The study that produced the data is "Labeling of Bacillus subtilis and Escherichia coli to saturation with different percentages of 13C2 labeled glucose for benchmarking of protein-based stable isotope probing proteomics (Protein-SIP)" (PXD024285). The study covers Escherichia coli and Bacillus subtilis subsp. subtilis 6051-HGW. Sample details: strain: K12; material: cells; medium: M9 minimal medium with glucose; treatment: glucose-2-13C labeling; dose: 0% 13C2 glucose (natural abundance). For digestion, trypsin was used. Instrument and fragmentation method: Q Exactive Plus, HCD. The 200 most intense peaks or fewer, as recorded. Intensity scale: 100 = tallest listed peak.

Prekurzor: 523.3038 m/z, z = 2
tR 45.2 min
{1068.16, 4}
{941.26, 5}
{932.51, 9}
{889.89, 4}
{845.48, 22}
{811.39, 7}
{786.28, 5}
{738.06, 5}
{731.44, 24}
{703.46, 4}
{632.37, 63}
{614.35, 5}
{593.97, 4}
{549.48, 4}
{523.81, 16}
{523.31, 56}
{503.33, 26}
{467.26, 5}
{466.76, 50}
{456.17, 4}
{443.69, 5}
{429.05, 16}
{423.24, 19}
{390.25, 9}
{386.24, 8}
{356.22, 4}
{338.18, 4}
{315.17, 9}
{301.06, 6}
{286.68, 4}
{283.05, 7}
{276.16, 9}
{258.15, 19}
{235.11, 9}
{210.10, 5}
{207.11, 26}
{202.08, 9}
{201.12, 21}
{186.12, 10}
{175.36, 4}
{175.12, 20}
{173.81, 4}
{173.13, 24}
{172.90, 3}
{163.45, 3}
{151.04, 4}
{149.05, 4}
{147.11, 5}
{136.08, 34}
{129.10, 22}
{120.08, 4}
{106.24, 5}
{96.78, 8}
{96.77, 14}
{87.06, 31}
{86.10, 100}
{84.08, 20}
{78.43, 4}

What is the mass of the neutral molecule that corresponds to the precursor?
1044.593 Da. Working: subtract the proton mass 1.00728 from the m/z, then multiply by 2.

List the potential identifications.
#1 ISNVELSKR (0.99)

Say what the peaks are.
175.12 = y1 | 390.25 = y3 | 503.33 = y4 | 632.37 = y5 | 731.44 = y6 | 845.48 = y7 | 423.24 = y7++ | 466.76 = y8++ | 201.12 = b2 | 315.17 = b3 | 173.13 = a2 | 202.08 = SN internal | 84.08 = imm. K-NH3 | 86.10 = imm. L/I | 87.06 = imm. N

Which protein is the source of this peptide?
Leucine-responsive regulatory protein (lrp, P0ACJ2, Escherichia coli), residues 29 to 37.

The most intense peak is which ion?
You are looking at imm. L/I at m/z 86.10, which corresponds to the immonium ion of leucine or isoleucine.

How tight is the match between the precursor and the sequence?
Against the calculated m/z of 523.3037, the error is +0.3 ppm.